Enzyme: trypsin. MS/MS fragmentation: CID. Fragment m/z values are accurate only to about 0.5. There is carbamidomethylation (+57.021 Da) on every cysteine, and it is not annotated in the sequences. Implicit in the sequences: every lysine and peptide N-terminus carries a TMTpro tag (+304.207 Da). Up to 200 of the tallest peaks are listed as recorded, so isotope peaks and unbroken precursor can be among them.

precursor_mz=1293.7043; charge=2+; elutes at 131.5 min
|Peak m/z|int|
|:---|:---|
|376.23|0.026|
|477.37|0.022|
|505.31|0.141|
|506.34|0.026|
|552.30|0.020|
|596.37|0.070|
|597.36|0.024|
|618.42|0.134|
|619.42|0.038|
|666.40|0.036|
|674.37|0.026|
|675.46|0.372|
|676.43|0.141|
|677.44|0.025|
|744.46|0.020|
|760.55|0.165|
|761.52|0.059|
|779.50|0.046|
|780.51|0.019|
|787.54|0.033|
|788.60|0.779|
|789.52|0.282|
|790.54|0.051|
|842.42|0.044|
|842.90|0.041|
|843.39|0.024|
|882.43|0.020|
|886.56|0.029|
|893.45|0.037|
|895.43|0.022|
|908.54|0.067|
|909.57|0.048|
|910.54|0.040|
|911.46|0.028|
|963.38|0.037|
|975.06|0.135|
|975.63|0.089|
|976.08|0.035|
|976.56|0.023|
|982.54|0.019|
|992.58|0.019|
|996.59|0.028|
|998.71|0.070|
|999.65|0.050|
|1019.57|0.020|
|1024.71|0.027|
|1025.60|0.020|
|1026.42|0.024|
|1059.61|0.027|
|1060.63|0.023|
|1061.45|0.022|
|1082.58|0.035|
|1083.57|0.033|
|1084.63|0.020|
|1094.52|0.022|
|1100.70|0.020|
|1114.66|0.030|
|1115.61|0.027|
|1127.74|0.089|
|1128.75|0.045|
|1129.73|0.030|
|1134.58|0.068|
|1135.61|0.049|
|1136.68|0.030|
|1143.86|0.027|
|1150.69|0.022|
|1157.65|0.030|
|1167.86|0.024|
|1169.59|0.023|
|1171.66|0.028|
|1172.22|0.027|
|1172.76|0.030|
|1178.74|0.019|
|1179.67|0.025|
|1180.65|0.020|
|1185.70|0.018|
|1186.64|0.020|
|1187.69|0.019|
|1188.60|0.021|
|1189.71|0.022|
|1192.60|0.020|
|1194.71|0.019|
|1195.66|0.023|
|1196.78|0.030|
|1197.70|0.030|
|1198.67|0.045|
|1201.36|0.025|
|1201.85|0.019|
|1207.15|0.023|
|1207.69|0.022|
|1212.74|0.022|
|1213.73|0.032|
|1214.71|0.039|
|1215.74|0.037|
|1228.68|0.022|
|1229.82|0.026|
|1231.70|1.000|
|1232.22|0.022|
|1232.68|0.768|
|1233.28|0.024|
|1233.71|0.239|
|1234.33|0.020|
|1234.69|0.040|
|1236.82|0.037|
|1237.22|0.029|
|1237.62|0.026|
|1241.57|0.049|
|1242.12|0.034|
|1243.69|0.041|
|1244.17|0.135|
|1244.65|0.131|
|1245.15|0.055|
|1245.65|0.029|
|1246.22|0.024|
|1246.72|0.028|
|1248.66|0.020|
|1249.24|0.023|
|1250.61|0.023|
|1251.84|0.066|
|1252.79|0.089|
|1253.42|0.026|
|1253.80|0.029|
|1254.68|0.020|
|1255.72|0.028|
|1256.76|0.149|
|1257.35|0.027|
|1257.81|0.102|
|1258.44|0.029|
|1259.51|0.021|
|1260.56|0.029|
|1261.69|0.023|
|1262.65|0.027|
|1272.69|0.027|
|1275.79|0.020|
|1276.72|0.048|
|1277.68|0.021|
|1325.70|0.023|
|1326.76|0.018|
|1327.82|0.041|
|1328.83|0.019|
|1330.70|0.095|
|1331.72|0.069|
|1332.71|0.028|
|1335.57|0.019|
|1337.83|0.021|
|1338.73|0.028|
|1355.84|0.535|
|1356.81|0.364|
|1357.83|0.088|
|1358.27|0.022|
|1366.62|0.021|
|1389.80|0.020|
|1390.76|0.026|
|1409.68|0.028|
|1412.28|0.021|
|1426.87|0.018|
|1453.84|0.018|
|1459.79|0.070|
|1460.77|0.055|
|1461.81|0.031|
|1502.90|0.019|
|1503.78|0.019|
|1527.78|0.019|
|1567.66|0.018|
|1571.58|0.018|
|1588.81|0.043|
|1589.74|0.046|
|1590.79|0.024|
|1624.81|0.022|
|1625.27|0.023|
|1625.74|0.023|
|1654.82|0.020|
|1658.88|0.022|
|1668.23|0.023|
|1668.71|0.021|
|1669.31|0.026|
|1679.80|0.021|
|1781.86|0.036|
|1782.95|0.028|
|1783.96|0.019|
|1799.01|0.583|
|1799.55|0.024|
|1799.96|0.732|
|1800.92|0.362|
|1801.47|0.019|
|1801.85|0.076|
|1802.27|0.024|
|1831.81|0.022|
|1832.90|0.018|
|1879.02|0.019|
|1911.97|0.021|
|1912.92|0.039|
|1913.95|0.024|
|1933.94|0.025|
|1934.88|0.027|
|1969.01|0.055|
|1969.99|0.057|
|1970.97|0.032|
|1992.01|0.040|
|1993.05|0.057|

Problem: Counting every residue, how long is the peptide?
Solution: It has 20 residues.

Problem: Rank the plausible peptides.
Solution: AELGIPLEEVPPEEINYLTR
How sure: 0.99

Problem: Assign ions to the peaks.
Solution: y5 at 666.40 | y6 at 779.50 | y7 at 908.54 | y9 at 1134.58 | y10 at 1231.70 | y11 at 1330.70 | y12 at 1459.79 | y13 at 1588.81 | y15 at 1799.01 | y16 at 1911.97 | y17 at 1969.01 | b1 at 376.23 | b2 at 505.31 | b3 at 618.42 | b4 at 675.46 | b5 at 788.60 | b7 at 998.71 | b8 at 1127.74 | b9 at 1256.76 | b10 at 1355.84 | y8-H2O at 1019.57 | y10-H2O at 1213.73 | y10-NH3 at 1214.71 | b10-H2O at 1337.83 | a2 at 477.37 | a5 at 760.55 | b2 iso1 at 506.34 | b3 iso1 at 619.42 | b4 iso1 at 676.43 | y6 iso1 at 780.51 | b5 iso1 at 789.52 | y7 iso1 at 909.57 | b7 iso1 at 999.65 | b8 iso1 at 1128.75 | y9 iso1 at 1135.61 | y10-NH3 iso1 at 1215.74 | y11 iso1 at 1331.72 | b10 iso1 at 1356.81 | y12 iso1 at 1460.77 | y13 iso1 at 1589.74 | y17 iso1 at 1969.99

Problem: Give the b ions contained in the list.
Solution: b1, b2, b3, b4, b5, b7, b8, b9 and b10.

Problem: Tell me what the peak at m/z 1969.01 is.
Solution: m/z: 1969.01 | Ion: y17 | Description: the last 17 residues (GIPLEEVPPEEINYLTR), charge 1+